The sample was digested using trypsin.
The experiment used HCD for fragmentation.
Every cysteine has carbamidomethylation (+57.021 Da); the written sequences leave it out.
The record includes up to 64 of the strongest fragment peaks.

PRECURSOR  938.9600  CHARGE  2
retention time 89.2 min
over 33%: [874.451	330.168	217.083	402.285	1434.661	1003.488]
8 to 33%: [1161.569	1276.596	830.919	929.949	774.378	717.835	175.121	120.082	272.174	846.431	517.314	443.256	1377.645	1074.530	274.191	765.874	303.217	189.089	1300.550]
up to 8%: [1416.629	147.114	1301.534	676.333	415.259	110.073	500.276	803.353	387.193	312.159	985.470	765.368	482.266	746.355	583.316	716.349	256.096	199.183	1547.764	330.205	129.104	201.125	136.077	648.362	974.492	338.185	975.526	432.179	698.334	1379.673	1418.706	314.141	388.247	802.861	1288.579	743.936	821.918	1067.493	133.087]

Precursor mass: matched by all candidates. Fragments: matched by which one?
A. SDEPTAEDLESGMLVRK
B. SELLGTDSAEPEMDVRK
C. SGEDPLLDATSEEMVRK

Candidate B: SELLGTDSAEPEMDVRK. For the b and y ions, the match counts are 3 for A, 21 for B and 3 for C.

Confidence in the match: high
Assigned peaks:
ion	m/z
y(1)	147.114
y(2)	303.217
y(3)	402.285
y(4)	517.314
y(5)	648.362
y(7)	874.451
y(8)	1003.488
y(9)	1074.530
y(10)	1161.569
y(11)	1276.596
y(12)	1377.645
y(13)	1434.661
y(13)(2+)	717.835
y(14)	1547.764
y(14)(2+)	774.378
y(15)(2+)	830.919
b(2)	217.083
b(3)	330.168
b(4)	443.256
b(5)	500.276
b(7)	716.349
y(1)-H2O	129.104
y(14)-H2O(2+)	765.368
y(14)-NH3(2+)	765.874
y(15)-H2O(2+)	821.918
b(3)-H2O	312.159
b(5)-H2O	482.266
b(6)-H2O	583.316
b(7)-H2O	698.334
a(2)	189.089
a(4)	415.259
prec-H2O(2+)	929.949
int LGTD	387.193